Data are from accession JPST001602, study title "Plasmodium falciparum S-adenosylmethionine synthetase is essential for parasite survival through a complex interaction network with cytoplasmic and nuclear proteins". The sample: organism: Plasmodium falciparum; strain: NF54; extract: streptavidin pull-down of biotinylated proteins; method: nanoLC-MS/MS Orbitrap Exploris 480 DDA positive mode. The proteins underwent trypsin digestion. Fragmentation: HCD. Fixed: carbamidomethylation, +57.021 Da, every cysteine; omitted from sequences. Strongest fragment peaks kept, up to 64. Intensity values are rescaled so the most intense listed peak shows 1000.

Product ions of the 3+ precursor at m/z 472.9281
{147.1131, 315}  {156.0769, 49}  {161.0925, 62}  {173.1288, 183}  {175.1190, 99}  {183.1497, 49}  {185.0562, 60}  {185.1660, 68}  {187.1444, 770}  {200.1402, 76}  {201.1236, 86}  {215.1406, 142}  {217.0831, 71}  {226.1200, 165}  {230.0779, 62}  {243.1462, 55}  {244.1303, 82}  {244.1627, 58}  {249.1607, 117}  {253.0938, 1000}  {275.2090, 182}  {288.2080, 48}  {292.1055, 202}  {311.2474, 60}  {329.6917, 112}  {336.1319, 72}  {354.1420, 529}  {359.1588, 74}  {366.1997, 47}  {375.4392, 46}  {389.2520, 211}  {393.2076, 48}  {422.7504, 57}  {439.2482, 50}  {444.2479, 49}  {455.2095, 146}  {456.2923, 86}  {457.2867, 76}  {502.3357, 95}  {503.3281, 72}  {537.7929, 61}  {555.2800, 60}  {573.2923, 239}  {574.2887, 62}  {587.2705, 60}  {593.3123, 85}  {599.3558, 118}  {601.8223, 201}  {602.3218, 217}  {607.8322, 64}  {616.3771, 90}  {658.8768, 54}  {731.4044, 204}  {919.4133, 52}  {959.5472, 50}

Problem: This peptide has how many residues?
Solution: Residues: 12.

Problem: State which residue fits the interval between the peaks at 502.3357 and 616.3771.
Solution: The residue mass of asparagine (N) is 114.0429, which matches the gap of 114.0414.

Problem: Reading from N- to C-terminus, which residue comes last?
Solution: K = lysine.

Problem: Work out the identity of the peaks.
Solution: 147.11 y1, 275.21 y2, 389.25 y3, 502.34 y4, 616.38 y5, 731.40 y6, 366.20 y6 2+, 422.75 y7 2+, 601.82 y10 2+, 439.25 y11 3+, 215.14 b2, 573.29 b5, 599.36 y5-NH3, 593.31 y10-NH3 2+, 555.28 b5-H2O, 187.14 a2, 359.16 internal-KDD, 602.32 y10 2+ isotope

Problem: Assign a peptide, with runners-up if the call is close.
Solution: TLKDDIDNINKK (99%)